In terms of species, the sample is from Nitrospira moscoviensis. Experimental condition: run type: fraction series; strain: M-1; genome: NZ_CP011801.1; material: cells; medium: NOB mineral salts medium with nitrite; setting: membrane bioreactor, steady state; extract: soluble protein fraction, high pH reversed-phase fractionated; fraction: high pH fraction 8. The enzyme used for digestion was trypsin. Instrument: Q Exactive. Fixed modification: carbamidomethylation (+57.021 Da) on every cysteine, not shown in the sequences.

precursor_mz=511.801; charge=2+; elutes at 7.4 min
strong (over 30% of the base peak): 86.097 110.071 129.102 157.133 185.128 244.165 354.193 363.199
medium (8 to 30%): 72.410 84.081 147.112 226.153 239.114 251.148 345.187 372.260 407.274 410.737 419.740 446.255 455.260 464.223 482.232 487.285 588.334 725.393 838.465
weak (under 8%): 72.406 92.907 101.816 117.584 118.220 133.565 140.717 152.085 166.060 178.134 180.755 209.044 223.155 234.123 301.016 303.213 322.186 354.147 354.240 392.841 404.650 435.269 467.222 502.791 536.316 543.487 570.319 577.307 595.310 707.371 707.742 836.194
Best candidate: LALHTDKPK (99%)
Modified residues: none
Molecular formula: C46H79N13O13
Explained intensity: 83%
Cleavages seen: 8 of 8
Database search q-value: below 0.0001
Protein match: DNA-directed RNA polymerase subunit alpha (rpoA, A0A0K2G9L2)
Location: 92-100
Protein's organism: Nitrospira moscoviensis
Observed mass: 1021.587 Da
Order taken from the database: none
Annotated peaks: {"147.112": "y1 +K", "244.165": "y2 +P", "372.260": "y3 +K", "487.285": "y4 +D", "588.334": "y5 +T", "725.393": "y6 +H", "363.199": "y6++", "838.465": "y7 +L", "419.740": "y7++", "455.260": "y8++ +A", "185.128": "b2 +LA", "435.269": "b4 +LH", "536.316": "b5 +T", "129.102": "y1-H2O", "226.153": "y2-H2O", "570.319": "y5-H2O", "354.193": "y6-H2O++", "410.737": "y7-H2O++", "446.255": "y8-H2O++", "157.133": "a2", "407.274": "a4", "502.791": "p-H2O++", "223.155": "int. LH-CO", "239.114": "int. HT", "251.148": "int. LH", "322.186": "int. ALH", "467.222": "int. LHTD", "482.232": "int. HTDK", "84.081": "imm(K-NH3)", "86.097": "imm(L/I)", "110.071": "imm(H)"}